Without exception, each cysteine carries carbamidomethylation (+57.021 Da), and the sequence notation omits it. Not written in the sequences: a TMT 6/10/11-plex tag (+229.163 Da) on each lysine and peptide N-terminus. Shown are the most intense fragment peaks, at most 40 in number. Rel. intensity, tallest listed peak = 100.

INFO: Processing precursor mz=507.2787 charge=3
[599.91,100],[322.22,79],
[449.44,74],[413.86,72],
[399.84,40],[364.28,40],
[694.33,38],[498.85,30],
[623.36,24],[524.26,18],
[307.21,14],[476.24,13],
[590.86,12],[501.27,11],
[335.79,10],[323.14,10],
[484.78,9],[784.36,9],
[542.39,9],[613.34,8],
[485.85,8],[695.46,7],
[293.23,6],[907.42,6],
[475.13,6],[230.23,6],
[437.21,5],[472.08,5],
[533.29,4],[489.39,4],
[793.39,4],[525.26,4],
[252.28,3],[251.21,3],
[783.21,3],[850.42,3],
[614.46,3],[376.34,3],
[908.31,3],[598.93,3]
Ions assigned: y2 +FR (322.22), y3 +N(+0.98) (437.21), y4 +S (524.26), y5 +V (623.36), y6 +A (694.33), y7 +V (793.39), y8 +G (850.42), y9 +G (907.42), b2 +VF (476.24), b3 +H (613.34), b3++ (307.21), b4++ +G (335.79), b5++ +G (364.28), b6++ +V (413.86), b7++ +A (449.44), b8++ +V (498.85), b9++ +S (542.39), b10++ +N(+0.98) (599.91), b9-H2O++ (533.29), b10-H2O++ (590.86), precursor-H2O+++ (501.27), y4 isotope (525.26), b3 isotope (614.46), y6 isotope (695.46), y9 isotope (908.31)
Interpretation: VFHGGVAVSN(+0.98)FR - 0.99
Mods: deamidation on N10 | Calculated monoisotopic mass: 1518.8146 Da | Error: -0.2 ppm | Intensity explained: 83% | Protein: ornithine carbamoyltransferase (PAPYR_676, M4QW99) | Protein positions: 72-83 | Measured neutral mass: 1518.814 Da | Residues whose order the peaks leave open: V1-F2, F11-R12

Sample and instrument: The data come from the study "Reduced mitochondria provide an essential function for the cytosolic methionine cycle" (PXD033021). Taxonomy: Paratrimastix pyriformis. Sample conditions: material: cells; tmt channels: differential centrifugation subcellular fractions (LOPIT). Protein digestion was performed with trypsin. Run on Orbitrap Fusion, fragmented with CID. Expect fragment mass errors of up to 0.5 m/z.